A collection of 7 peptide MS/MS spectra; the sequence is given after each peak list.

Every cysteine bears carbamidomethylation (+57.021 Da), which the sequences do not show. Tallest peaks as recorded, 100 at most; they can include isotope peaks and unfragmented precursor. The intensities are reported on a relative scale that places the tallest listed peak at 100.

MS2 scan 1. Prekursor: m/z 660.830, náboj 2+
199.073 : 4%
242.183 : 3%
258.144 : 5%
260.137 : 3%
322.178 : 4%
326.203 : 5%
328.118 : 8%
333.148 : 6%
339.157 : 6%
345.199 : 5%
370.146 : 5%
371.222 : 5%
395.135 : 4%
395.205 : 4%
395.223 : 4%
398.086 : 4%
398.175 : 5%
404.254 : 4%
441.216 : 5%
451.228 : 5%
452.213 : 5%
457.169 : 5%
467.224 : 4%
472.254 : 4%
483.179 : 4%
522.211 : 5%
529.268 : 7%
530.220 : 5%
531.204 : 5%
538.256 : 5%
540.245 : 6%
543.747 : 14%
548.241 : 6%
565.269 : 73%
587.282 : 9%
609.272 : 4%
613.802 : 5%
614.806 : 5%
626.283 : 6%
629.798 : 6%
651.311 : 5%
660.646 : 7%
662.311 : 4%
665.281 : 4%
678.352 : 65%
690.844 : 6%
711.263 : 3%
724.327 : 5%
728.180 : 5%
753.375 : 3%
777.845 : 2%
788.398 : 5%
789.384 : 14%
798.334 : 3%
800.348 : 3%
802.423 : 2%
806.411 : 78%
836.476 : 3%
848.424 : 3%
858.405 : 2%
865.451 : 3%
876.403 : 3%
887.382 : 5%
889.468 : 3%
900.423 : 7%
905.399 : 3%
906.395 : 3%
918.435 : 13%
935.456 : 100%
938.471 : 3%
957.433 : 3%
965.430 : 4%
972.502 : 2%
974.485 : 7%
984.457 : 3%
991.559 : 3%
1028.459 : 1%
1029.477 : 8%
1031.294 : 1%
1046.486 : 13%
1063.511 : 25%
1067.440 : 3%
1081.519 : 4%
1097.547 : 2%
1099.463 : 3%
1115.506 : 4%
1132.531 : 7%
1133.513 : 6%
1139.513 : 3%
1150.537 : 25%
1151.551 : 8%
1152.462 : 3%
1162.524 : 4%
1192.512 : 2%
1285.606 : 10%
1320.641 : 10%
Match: GLSQEQLNEFR
ID confidence: 99%
Elemental formula: C56H89N17O20
Labelled peaks:
y_7: 935.456
y_6: 806.411
y_4: 565.269
y_5: 678.352
y_8: 1063.511
y_9: 1150.537
y_6-NH3: 789.384
y_7-NH3: 918.435
y_8-NH3: 1046.486
precursor: 1320.641
y_9 13C: 1151.551
y_9-H2O: 1132.531
b_6-NH3: 626.283
y_4-NH3: 548.241
y_9-NH3: 1133.513
y_6-H2O: 788.398
b_3: 258.144
y_3: 451.228

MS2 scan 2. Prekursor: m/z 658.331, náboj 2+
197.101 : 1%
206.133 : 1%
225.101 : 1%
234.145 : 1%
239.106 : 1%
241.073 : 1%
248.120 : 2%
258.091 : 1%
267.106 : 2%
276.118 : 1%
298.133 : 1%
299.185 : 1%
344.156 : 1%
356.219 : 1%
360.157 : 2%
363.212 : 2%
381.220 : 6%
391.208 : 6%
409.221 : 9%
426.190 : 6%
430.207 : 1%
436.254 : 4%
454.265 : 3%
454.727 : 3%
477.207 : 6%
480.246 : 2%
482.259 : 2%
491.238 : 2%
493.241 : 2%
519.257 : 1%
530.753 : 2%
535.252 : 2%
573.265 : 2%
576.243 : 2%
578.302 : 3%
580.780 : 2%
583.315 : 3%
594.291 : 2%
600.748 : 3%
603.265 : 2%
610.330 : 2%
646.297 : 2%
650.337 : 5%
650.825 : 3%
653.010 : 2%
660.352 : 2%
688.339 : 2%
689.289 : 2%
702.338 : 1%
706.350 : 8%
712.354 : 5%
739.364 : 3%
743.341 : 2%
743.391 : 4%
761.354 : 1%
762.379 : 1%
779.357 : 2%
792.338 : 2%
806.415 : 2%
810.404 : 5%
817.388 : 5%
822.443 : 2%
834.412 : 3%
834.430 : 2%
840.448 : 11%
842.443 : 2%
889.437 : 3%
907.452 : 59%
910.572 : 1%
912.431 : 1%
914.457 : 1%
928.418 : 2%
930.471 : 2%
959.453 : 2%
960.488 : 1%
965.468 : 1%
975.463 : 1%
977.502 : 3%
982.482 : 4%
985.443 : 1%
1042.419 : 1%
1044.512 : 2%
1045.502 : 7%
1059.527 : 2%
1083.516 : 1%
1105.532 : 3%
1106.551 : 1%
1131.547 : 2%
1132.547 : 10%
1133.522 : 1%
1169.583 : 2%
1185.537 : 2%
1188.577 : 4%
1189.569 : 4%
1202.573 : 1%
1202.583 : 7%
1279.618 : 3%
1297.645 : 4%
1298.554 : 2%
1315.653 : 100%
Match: IASHPAEQFTSK
ID confidence: 99%
Elemental formula: C58H90N16O19
Labelled peaks:
y_8: 907.452
b_4: 409.221
b_7: 706.350
y_11: 1202.583
b_4-H2O: 391.208
y_7: 810.404
b_8-NH3: 817.388
y_6: 739.364
y_8-H2O: 889.437
b_8: 834.412
b_7-H2O: 688.339
PAEQF internal: 573.265
y_9: 1044.512
a_8: 806.415
b_9^2: 491.238
y_4: 482.259
y_10: 1131.547
y_2: 234.145

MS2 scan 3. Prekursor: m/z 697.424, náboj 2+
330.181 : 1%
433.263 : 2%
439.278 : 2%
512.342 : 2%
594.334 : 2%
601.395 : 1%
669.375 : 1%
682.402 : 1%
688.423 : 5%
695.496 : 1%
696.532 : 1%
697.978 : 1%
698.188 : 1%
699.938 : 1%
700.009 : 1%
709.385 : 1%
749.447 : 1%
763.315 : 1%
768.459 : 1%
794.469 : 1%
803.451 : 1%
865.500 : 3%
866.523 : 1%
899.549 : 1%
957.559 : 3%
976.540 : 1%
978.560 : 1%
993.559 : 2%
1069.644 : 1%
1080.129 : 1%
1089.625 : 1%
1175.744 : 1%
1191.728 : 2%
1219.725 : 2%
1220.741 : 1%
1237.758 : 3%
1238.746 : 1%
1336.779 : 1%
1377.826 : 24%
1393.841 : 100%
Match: RPALGWLAQLLR
ID confidence: 90%
Elemental formula: C65H108N20O14
Labelled peaks:
precursor: 1393.841
precursor-H2O^2: 688.423
b_8: 865.500
y_11: 1237.758
b_11: 1219.725
b_9: 993.559
b_8^2: 433.263
y_7: 899.549
b_7: 794.469
y_9: 1069.644
b_10-NH3: 1089.625
b_9-NH3: 976.540

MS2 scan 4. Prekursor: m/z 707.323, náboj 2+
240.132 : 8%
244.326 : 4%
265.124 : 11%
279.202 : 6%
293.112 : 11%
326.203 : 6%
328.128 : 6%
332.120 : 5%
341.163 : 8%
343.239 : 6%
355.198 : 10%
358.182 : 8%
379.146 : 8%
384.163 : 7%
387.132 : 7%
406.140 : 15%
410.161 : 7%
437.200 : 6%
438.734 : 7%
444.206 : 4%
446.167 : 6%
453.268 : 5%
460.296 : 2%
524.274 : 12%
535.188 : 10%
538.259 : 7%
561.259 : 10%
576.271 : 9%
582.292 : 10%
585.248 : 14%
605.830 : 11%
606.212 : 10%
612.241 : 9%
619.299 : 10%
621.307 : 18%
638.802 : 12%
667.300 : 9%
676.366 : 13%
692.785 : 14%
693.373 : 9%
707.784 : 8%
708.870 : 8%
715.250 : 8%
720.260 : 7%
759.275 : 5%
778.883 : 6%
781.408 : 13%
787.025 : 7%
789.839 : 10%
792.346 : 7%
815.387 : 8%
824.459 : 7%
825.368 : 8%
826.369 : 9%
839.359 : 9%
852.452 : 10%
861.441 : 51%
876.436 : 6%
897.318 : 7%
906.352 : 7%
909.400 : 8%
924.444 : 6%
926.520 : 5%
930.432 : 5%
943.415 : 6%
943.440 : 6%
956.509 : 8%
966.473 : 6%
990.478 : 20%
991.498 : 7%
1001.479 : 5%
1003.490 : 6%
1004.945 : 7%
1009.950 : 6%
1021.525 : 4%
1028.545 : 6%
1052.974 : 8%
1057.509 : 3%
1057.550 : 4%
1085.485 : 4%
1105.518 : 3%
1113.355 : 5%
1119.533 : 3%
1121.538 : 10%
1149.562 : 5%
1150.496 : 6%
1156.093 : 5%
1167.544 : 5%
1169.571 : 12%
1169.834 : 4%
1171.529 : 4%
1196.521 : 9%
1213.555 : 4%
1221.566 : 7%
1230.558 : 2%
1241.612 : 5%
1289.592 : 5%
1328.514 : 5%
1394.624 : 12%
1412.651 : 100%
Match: EYMEANWTLEK
ID confidence: 90%
Elemental formula: C63H92N14O21S
Labelled peaks:
y_7: 861.441
y_8: 990.478
b_3-H2O: 406.140
y_5: 676.366
b_2: 293.112
y_9^2: 561.259
y_9: 1121.538
b_5-H2O: 606.212
b_4-H2O: 535.188
b_7-H2O: 906.352
b_6-H2O: 720.260

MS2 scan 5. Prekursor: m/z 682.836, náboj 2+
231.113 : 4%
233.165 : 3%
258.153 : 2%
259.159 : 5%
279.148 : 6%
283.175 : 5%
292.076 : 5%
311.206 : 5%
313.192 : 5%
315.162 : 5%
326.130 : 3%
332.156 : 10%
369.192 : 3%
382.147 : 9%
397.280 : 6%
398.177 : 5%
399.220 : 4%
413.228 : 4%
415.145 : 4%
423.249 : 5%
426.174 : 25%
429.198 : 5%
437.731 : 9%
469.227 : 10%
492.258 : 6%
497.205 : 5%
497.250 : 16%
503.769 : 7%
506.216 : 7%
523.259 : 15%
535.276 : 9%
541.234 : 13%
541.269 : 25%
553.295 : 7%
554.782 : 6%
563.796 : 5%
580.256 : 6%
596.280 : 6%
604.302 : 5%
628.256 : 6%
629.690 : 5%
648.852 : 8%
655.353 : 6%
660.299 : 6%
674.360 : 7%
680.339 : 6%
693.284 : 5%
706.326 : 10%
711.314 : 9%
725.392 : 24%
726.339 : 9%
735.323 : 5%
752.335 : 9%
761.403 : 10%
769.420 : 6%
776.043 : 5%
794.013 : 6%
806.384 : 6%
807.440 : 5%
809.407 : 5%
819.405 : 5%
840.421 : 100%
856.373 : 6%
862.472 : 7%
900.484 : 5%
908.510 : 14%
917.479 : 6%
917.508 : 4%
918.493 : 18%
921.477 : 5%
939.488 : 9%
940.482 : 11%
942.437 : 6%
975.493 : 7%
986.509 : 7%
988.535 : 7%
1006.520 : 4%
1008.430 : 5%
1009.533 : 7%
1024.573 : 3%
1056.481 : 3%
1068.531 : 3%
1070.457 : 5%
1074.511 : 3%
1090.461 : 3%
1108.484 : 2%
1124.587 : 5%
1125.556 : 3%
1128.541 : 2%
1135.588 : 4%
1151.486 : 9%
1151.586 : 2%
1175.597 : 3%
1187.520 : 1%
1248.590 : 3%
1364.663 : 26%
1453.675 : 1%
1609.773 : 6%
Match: (pyro)-QQWVDAIEQHK
ID confidence: 99%
Elemental formula: C61H89N17O19
Labelled peaks:
y_7: 840.421
precursor: 1364.663
y_4: 541.269
b_3: 426.174
y_6: 725.392
y_4-H2O: 523.259
b_6: 711.314
y_8: 939.488
b_7-H2O: 806.384
y_9-NH3^2: 554.782
b_6-H2O: 693.284
y_8-H2O: 921.477
DAIE internal: 429.198
a_3: 398.177
VDAI internal: 399.220
y_9: 1125.556

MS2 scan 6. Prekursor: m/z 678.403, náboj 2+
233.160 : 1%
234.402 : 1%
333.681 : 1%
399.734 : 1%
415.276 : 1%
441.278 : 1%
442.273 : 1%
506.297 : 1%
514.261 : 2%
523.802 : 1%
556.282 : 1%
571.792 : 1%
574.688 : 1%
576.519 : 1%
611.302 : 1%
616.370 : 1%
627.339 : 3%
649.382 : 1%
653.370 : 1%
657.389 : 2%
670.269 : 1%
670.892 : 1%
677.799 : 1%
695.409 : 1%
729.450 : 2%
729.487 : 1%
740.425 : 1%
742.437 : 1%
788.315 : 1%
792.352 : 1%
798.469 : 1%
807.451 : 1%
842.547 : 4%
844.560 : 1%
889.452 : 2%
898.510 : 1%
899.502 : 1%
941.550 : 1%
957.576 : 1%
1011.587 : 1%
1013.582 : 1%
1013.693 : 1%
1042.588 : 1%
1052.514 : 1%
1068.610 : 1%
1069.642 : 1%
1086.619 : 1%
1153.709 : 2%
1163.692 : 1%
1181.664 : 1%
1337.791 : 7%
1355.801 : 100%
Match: RLEDILTGLGLR
ID confidence: 90%
Elemental formula: C59H106N18O18
Labelled peaks:
precursor: 1355.801
y_8: 842.547
b_5: 627.339
b_4: 514.261
y_7: 729.450
b_9^2: 506.297
y_9: 957.576
y_6: 616.370
b_6: 740.425
b_9: 1011.587
y_4-NH3: 441.278
b_11-H2O: 1163.692
b_8: 898.510
y_10: 1086.619
b_11: 1181.664
b_10: 1068.610

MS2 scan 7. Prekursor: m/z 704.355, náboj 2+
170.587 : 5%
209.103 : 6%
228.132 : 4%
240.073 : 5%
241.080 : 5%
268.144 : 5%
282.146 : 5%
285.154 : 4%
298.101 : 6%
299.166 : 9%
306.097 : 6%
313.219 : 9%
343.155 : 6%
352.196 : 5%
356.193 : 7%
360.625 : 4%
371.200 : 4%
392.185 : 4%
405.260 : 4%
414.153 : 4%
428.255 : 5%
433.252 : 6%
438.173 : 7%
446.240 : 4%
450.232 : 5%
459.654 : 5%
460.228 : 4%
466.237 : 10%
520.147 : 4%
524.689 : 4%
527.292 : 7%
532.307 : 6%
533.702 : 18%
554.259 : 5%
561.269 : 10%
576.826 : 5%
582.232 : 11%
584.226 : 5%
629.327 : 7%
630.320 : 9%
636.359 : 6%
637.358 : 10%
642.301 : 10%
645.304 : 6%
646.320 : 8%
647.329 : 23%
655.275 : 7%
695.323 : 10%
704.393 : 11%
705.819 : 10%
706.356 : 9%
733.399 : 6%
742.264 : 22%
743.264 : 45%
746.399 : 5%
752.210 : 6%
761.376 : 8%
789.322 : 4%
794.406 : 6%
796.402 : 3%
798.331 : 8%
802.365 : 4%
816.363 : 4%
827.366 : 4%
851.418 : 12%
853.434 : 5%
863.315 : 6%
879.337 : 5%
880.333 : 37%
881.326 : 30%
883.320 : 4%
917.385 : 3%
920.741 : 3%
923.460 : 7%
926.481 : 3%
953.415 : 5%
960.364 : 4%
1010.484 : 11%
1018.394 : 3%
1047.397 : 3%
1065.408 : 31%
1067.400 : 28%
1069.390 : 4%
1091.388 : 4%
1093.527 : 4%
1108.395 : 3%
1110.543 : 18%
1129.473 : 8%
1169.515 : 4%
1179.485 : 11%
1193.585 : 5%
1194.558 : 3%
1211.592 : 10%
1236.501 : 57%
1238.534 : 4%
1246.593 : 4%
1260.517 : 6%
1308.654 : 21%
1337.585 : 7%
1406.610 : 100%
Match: VPTTSAGFPTQSSK
ID confidence: 90%
Elemental formula: C61H98N16O22
Labelled peaks:
y_6: 647.329
y_13: 1308.654
y_11: 1110.543
y_8: 851.418
y_12: 1211.592
y_6-NH3: 630.320
b_8: 761.376
y_13-NH3^2: 646.320
y_6-H2O: 629.327
y_7: 794.406
y_12-H2O: 1193.585
y_11-NH3: 1093.527
y_12-NH3: 1194.558

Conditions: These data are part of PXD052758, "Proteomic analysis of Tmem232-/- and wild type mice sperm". Sample from Mus musculus. The protein sample was treated with trypsin for digestion. Note that the instrument was timsTOF Pro. The peak lists were processed by MaxQuant, which moves fragments of known charge to their 1+ m/z.